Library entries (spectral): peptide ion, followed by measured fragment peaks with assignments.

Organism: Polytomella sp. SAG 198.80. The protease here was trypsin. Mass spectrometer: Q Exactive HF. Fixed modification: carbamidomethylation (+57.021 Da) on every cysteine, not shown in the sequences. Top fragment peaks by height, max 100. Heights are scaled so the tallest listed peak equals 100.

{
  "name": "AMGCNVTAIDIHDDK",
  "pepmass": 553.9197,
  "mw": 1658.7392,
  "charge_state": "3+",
  "data": [[110.072, 3, "imm H"], [120.081, 5], [127.087, 10], [129.102, 8, "y1-H2O"], [136.076, 4], [147.113, 3, "y1"], [159.091, 4], [175.106, 30], [201.123, 4], [212.103, 5], [218.059, 5], [224.102, 4], [229.108, 5], [253.093, 4], [262.139, 4, "y2"], [268.163, 3], [303.213, 3], [307.175, 6], [332.101, 5, "internal-GCN"], [366.177, 4, "internal-DIH"], [368.122, 4, "internal-HDD"], [377.164, 5, "y3"], [390.209, 3], [431.274, 5], [448.219, 4], [458.757, 5], [465.211, 4], [478.237, 7], [481.202, 8, "internal-DIHD"], [483.745, 4], [487.257, 6], [496.217, 5, "y4-H2O"], [502.311, 23], [504.785, 5], [512.234, 4], [514.223, 26, "y4"], [519.251, 11], [523.912, 8], [532.917, 3], [535.760, 7], [538.588, 22], [541.581, 4], [544.276, 13], [545.268, 6], [550.302, 7], [583.328, 5], [589.292, 5], [591.323, 15], [595.320, 24], [602.347, 5], [609.244, 4], [613.339, 10], [618.322, 16], [627.311, 23, "y5"], [628.805, 9], [631.352, 37], [637.313, 10], [642.307, 3, "b12^2"], [659.334, 9], [661.317, 4], [665.325, 5], [670.317, 8], [676.332, 17], [679.285, 5], [685.827, 4], [694.385, 19], [698.355, 13], [704.398, 6], [711.334, 7], [721.331, 5], [724.330, 6, "y6-H2O"], [728.360, 15], [734.341, 4], [737.366, 4], [740.350, 6], [742.334, 37, "y6"], [746.379, 100], [749.364, 21], [755.377, 5], [757.446, 4], [776.382, 13], [794.394, 4], [801.453, 11], [805.397, 8], [811.441, 13], [820.400, 36], [823.411, 30], [855.416, 32, "y7"], [859.462, 27], [863.423, 11], [879.448, 15], [923.486, 12], [926.460, 45, "y8"], [933.482, 15], [973.510, 25], [994.497, 12], [1009.493, 20, "y9-H2O"], [1027.507, 71, "y9"], [1070.507, 10], [1087.540, 25]]
}
Assignment confidence: 99%

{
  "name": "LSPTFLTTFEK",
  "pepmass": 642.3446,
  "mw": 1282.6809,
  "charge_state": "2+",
  "data": [[120.080, 3, "imm F"], [129.102, 1, "y1-H2O"], [136.075, 3], [147.112, 2, "y1"], [171.112, 5, "internal-PT-CO"], [173.127, 4, "a2"], [175.118, 1], [181.096, 3, "internal-PT-H2O"], [199.107, 5, "internal-PT"], [201.122, 3, "b2"], [221.127, 2, "internal-TF-CO"], [233.164, 1, "internal-FL-CO"], [235.143, 5], [249.122, 4, "internal-TF"], [258.143, 2, "y2-H2O"], [261.157, 2, "internal-FL"], [263.137, 2], [276.154, 2, "y2"], [277.116, 3, "internal-FE"], [298.174, 1, "b3"], [328.164, 6, "internal-PTF-H2O"], [332.157, 2], [344.194, 1, "internal-TFL-H2O"], [346.175, 5, "internal-PTF"], [362.205, 2, "internal-TFL"], [415.193, 1], [423.222, 9, "y3"], [427.231, 1], [431.263, 2], [433.200, 1], [445.240, 4], [459.257, 3, "internal-PTFL"], [463.252, 2, "internal-TFLT"], [479.212, 2, "internal-TTFE"], [506.258, 1, "y4-H2O"], [524.269, 16, "y4"], [528.279, 2, "b5-H2O"], [542.288, 11, "y9^2"], [546.292, 3, "b5"], [556.277, 2], [560.303, 3, "internal-PTFLT"], [573.303, 4], [582.322, 1], [592.300, 3], [607.301, 2, "y5-H2O"], [610.318, 1], [625.316, 36, "y5"], [655.427, 8], [672.378, 2], [675.343, 3], [702.350, 3], [720.376, 5], [738.399, 52, "y6"], [742.459, 13], [808.412, 2], [867.458, 4, "y7-H2O"], [871.501, 8], [885.464, 100, "y7"], [968.493, 11], [986.511, 99, "y8"], [996.493, 18], [1018.567, 42], [1079.501, 5], [1083.560, 29, "y9"], [1170.596, 5, "y10"]]
}
Assignment confidence: 99%

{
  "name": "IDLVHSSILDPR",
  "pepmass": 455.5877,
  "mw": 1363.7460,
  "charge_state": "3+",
  "data": [[110.071, 3, "imm H"], [120.080, 1], [129.102, 1], [130.065, 2], [132.080, 2], [143.045, 2], [147.112, 2], [159.091, 1], [175.118, 10, "y1"], [183.112, 2], [187.086, 2], [201.123, 6, "a2"], [225.097, 2], [229.117, 5, "b2"], [235.107, 2], [237.134, 2], [246.180, 1], [255.143, 3, "y2-NH3"], [256.107, 1], [259.139, 3], [272.171, 83, "y2"], [274.117, 15], [276.165, 2], [284.101, 4], [302.109, 3], [312.130, 1, "internal-HSS"], [325.150, 2], [342.202, 2, "b3"], [350.216, 2, "internal-LVH"], [359.263, 1], [367.695, 1, "b7-H2O^2"], [375.234, 6], [397.216, 2], [407.202, 2], [410.236, 2], [421.251, 1], [425.212, 1, "internal-HSSI"], [438.233, 10], [465.243, 10, "internal-DLVH"], [506.270, 3], [522.302, 18], [538.297, 2], [551.316, 19], [609.333, 100], [621.294, 11], [635.314, 8], [639.306, 4], [653.320, 23], [664.402, 11], [699.344, 8], [734.379, 19, "b7-H2O"], [752.390, 14, "b7"], [787.428, 15, "y7"], [847.459, 8, "b8-H2O"], [865.472, 8, "b8"], [980.510, 17]]
}
Assignment confidence: 99%

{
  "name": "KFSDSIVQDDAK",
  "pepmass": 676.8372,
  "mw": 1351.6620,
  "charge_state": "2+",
  "data": [[110.072, 2], [120.081, 4, "imm F"], [129.103, 16, "y1-H2O"], [130.087, 3, "y1-NH3"], [136.076, 5], [147.113, 6, "y1"], [183.150, 1], [197.129, 1], [200.140, 1, "y2-H2O"], [201.124, 2, "y2-NH3"], [215.139, 2], [218.150, 8, "y2"], [226.120, 2], [228.135, 1, "internal-VQ"], [231.150, 3], [237.127, 1], [242.150, 2], [259.144, 1, "b2-NH3"], [262.150, 1], [276.171, 3, "b2"], [283.142, 1], [303.907, 1], [304.130, 1], [312.180, 1], [313.185, 1], [316.152, 1, "y3-NH3"], [329.177, 1], [333.178, 6, "y3"], [359.119, 2, "internal-QDD"], [363.207, 2, "b3"], [372.225, 6], [385.171, 4], [403.184, 3, "internal-SDSI"], [409.171, 1], [415.066, 3], [415.211, 2], [419.158, 2], [423.201, 1], [426.737, 1], [432.233, 2], [439.154, 1], [444.296, 2], [448.205, 11, "y4"], [458.188, 3, "internal-VQDD"], [462.253, 1], [466.237, 3], [473.280, 5], [475.251, 2], [478.230, 5, "b4"], [484.241, 2], [488.248, 7], [502.245, 4, "b9-NH3^2"], [504.246, 2], [506.253, 2], [514.226, 2], [522.250, 3], [530.226, 2], [532.246, 2], [542.228, 2], [559.238, 13, "y5-NH3"], [562.323, 2], [565.258, 2, "b5"], [574.330, 9], [576.262, 21, "y5"], [581.271, 2], [590.316, 3], [614.355, 2], [621.304, 3], [639.313, 6], [643.830, 6], [650.349, 4], [657.331, 10], [660.337, 6, "b6-H2O"], [663.365, 6], [667.831, 13, "parent-H2O^2"], [672.367, 5], [688.352, 5], [702.394, 13], [712.371, 5], [773.429, 28], [777.410, 13, "b7"], [788.415, 15, "y7"], [816.315, 9], [858.466, 9], [860.399, 6], [875.447, 34, "y8"], [880.460, 13], [887.401, 9], [894.399, 12], [926.497, 13], [936.490, 37], [975.461, 9], [987.497, 12], [990.474, 28, "y9"], [1077.507, 100, "y10"], [1149.528, 22], [1224.576, 71, "y11"]]
}
Assignment confidence: 99%

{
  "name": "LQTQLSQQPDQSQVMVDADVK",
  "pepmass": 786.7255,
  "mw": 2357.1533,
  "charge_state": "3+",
  "data": [[133.061, 2], [171.113, 2], [185.165, 2], [216.098, 3], [230.114, 3], [241.081, 2], [242.150, 5, "b2"], [244.092, 4], [246.181, 4, "y2"], [259.092, 2], [283.144, 3], [284.196, 8], [300.157, 2], [311.139, 2], [323.135, 2], [325.187, 2, "b3-H2O"], [341.145, 7, "internal-QPD"], [343.197, 5, "b3"], [344.156, 2, "internal-SQQ"], [348.188, 2], [355.270, 2], [361.206, 3, "y3"], [388.139, 2], [401.169, 5, "internal-VDAD"], [413.237, 3], [425.179, 6], [428.179, 2, "internal-PDQS"], [432.246, 6, "y4"], [436.219, 2], [445.205, 2], [452.180, 2], [453.245, 4, "b4-H2O"], [454.225, 2, "b4-NH3"], [457.239, 2, "internal-QLSQ"], [461.270, 3], [471.256, 4, "b4"], [520.211, 3], [529.779, 5], [532.204, 4], [538.226, 5], [539.208, 2], [547.272, 12, "y5"], [556.240, 6], [584.341, 7, "b5"], [597.291, 2], [600.294, 2], [631.279, 5], [637.297, 3], [646.339, 13, "y6"], [651.305, 2], [653.350, 4], [655.300, 7, "internal-PDQSQV"], [657.391, 11], [664.309, 2], [668.324, 4], [670.858, 4], [676.374, 2], [686.341, 3], [707.340, 6, "y13-H2O^2"], [710.345, 2], [712.376, 2], [716.340, 4, "y13^2"], [723.311, 8], [730.335, 2], [745.421, 7], [754.364, 5], [759.339, 2], [769.348, 4], [771.358, 3, "y14-H2O^2"], [775.282, 2], [777.381, 41, "y7"], [781.410, 5, "b7-H2O"], [799.424, 7, "b7"], [836.386, 3], [840.394, 2], [868.400, 8], [876.448, 31, "y8"], [885.405, 3], [893.415, 21], [910.446, 6], [927.479, 9, "b8"], [961.497, 9], [978.426, 3], [983.477, 6], [987.467, 9], [1000.435, 3], [1004.496, 6, "y9"], [1006.490, 11], [1041.539, 4], [1058.553, 100], [1077.521, 10], [1083.548, 4], [1091.536, 25, "y10"], [1169.561, 12], [1187.595, 28], [1202.570, 9, "y11-NH3"], [1218.517, 12], [1287.648, 6], [1358.688, 9], [1431.670, 39, "y13"]]
}
Assignment confidence: 99%

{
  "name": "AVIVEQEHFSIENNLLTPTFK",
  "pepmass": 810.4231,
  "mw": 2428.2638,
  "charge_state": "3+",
  "data": [[110.071, 3, "imm H"], [120.080, 4, "imm F"], [129.101, 4, "y1-H2O"], [136.075, 4], [141.101, 3], [143.117, 13, "a2"], [147.112, 4, "y1"], [169.096, 3], [171.112, 17, "b2"], [175.118, 4], [181.096, 3], [185.163, 7], [201.122, 2], [213.159, 4], [215.137, 3], [229.102, 5], [239.174, 3], [251.149, 3], [262.138, 4], [276.130, 6], [284.194, 16, "b3"], [294.180, 12, "y2"], [300.153, 3, "internal-TPT"], [303.902, 3], [328.162, 3, "internal-PTF-H2O"], [339.164, 3], [346.173, 2, "internal-PTF"], [357.176, 5], [358.135, 2, "internal-ENN"], [377.218, 3, "y3-H2O"], [395.225, 6, "y3"], [398.215, 2], [401.213, 2], [405.211, 4], [409.204, 10], [428.257, 4], [454.189, 4], [472.204, 4], [474.265, 8, "y4-H2O"], [486.210, 4], [492.278, 100, "y4"], [516.254, 3], [524.206, 5, "internal-EQEH"], [543.279, 3], [549.299, 4], [554.225, 4], [572.265, 7], [575.312, 7, "y5-H2O"], [584.301, 4], [593.325, 49, "y5"], [607.302, 4], [621.320, 8], [623.270, 4], [629.291, 31], [652.339, 6], [688.392, 6, "y6-H2O"], [700.323, 44], [706.410, 54, "y6"], [712.823, 6], [720.827, 9], [721.853, 16], [736.355, 20], [740.294, 11], [745.380, 7], [770.338, 10], [792.402, 9], [804.396, 8], [813.406, 16], [820.491, 8], [830.923, 11, "y14^2"], [838.377, 8], [853.374, 9], [857.375, 11], [884.421, 9], [906.464, 31, "b8"], [922.429, 10], [932.508, 22], [942.467, 12], [952.433, 29], [960.474, 38, "b17-H2O^2"], [970.452, 27], [988.509, 12], [997.478, 16], [1015.495, 18, "y17-NH3^2"], [1030.542, 13, "y9-NH3"], [1047.579, 14, "y9"], [1053.528, 12, "b9"], [1065.514, 34], [1075.499, 20], [1099.519, 33], [1122.553, 19, "b10-H2O"], [1140.553, 35, "b10"], [1176.609, 33, "y10"], [1190.523, 52], [1212.586, 57], [1261.570, 43], [1348.594, 74], [1352.678, 31], [1376.721, 54, "y12"], [1449.631, 93]]
}
Assignment confidence: 99%